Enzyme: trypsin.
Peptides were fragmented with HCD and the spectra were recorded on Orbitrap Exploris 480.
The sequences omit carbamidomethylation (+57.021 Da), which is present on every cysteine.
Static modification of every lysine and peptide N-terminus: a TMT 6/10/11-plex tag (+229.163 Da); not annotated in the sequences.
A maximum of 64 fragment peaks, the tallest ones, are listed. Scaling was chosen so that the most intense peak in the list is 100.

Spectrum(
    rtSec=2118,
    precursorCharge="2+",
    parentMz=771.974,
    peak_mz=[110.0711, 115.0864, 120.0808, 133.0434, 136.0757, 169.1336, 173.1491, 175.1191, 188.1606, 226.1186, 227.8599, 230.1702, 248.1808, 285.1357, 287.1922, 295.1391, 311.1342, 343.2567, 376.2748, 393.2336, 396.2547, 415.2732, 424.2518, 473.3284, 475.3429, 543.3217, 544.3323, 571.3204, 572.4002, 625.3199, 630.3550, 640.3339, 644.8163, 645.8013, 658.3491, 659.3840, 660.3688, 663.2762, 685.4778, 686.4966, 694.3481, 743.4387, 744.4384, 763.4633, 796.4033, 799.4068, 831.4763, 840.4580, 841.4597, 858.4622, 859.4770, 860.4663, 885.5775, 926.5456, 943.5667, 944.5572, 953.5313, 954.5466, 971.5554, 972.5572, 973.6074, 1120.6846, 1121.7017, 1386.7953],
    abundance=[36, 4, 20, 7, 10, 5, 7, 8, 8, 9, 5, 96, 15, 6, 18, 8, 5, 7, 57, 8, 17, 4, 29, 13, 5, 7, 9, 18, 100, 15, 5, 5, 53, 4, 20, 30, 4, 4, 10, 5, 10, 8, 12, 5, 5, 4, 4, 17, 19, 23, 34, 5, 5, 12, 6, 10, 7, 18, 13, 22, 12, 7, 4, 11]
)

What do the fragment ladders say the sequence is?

The uncharged mass of the precursor at m/z 771.974 (2+) is 1541.933 Da.

From a start of water plus a proton (19.018), the y ions read from the C-terminal end:
y1 376.2748: +357.2570 = K(+229.16)
y2 475.3429: +99.0681 = V
y3 572.4002: +97.0573 = P
y4 685.4778: +113.0776 = L/I
Interval from the last y ion to the full peptide (MH+): 857.46 = a gap, left open

b ladder, read from the N-terminal end, beginning with a proton (1.007):
b1 287.1922: +286.1849 = G with the terminal +229.16
b2 424.2518: +137.0596 = H
b3 571.3204: +147.0686 = F
b4 658.3491: +87.0287 = S
b6 858.4622: +200.1131 = a gap that could be L/I + S, or T + V
b7 971.5554: +113.0932 = L/I
Step from the final b ion to the whole peptide (MH+ - H2O): 553.37 = a gap, left open

Putting the steps together: GHFS<200.1131>LPVK. This is not a full sequence. L is written for L/I.

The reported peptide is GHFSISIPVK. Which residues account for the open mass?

IS weighs 200.116, for the gap of 200.1131.
Whole peptide: calculated 1541.934 Da, measured 1541.933.

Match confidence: near certain, 99%
Assigned peaks:
| m/z | ion |
|---|---|
| 110.0711 | imm H |
| 120.0808 | imm F |
| 230.1702 | cleaved tag |
| 285.1357 | internal HF |
| 287.1922 | b1 |
| 376.2748 | y1 |
| 396.2547 | a2 |
| 424.2518 | b2 |
| 475.3429 | y2 |
| 543.3217 | a3 |
| 571.3204 | b3 |
| 572.4002 | y3 |
| 630.3550 | a4 |
| 640.3339 | b4-H2O |
| 658.3491 | b4 |
| 685.4778 | y4 |
| 763.4633 | precursor-NH3++ |
| 840.4580 | b6-H2O |
| 858.4622 | b6 |
| 953.5313 | b7-H2O |
| 971.5554 | b7 |